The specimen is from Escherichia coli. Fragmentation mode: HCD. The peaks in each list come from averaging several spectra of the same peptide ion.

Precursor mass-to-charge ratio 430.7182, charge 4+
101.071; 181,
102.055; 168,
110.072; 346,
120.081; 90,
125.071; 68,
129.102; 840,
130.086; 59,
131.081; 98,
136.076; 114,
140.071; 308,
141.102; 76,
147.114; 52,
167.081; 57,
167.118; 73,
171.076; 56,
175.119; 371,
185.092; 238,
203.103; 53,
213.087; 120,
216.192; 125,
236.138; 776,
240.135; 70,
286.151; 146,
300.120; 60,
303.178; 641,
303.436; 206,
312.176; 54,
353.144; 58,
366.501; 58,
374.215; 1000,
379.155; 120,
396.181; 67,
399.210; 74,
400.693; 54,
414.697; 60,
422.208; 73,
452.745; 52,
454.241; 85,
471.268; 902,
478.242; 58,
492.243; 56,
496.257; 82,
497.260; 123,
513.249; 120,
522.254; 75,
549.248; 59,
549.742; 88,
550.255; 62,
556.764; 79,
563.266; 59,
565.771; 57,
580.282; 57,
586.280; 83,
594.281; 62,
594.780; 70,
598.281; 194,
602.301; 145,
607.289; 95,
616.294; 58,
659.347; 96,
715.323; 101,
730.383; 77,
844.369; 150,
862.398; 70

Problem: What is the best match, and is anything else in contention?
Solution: ETSAKSEEKASTPAQR
Est. probability: 99%

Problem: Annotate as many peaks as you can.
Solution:
mz,ion
101.07,imm(Q)
102.06,a1
175.12,y1
203.10,a2
213.09,b2-H2O
236.14,y4 2+
286.15,y2-NH3
300.12,b3-H2O
303.18,y2
374.22,y3
454.24,y4-NH3
471.27,y4
497.26,y14 3+
522.25,b10-H2O 2+
565.77,b11-H2O 2+
586.28,b6-H2O
602.30,y11 2+
616.29,b12-H2O 2+
659.35,y6
715.32,b7-H2O
730.38,y7
844.37,b8-H2O

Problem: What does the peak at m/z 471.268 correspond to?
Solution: Ion: y4. m/z: 471.268. Corresponds to the last 4 residues (PAQR), charge 1+.

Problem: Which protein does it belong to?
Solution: Dihydrolipoyllysine-residue succinyltransferase component of 2-oxoglutarate dehydrogenase complex (sucB, P0AFG6), residues 86 to 101.

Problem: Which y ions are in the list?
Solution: y1, y2, y3, y4, y6, y7, y11 and y14.